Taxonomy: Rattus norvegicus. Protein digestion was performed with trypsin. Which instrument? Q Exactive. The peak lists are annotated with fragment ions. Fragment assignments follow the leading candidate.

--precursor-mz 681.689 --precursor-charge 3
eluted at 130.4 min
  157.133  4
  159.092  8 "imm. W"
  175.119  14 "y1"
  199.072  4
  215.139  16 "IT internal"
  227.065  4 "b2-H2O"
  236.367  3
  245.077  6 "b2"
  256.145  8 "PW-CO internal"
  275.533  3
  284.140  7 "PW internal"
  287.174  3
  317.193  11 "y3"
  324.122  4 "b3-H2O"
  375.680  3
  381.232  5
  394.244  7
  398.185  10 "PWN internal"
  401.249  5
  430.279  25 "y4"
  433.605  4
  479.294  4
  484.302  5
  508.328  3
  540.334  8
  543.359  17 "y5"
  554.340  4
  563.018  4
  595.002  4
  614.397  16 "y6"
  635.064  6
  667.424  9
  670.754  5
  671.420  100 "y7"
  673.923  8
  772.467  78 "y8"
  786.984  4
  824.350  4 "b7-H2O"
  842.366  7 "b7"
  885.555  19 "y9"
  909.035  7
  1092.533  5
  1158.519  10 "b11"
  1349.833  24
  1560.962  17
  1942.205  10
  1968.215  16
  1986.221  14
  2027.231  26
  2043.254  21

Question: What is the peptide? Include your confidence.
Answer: {"EDPWNSITSGALTGAILAAR": "99%"}

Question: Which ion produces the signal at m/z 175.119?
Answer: The ion y1 accounts for m/z 175.119: the last residue (R), charge 1+.

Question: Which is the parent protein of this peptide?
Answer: Mitochondrial import inner membrane translocase subunit Tim17-A (Timm17a, O35092), residues 87 to 106.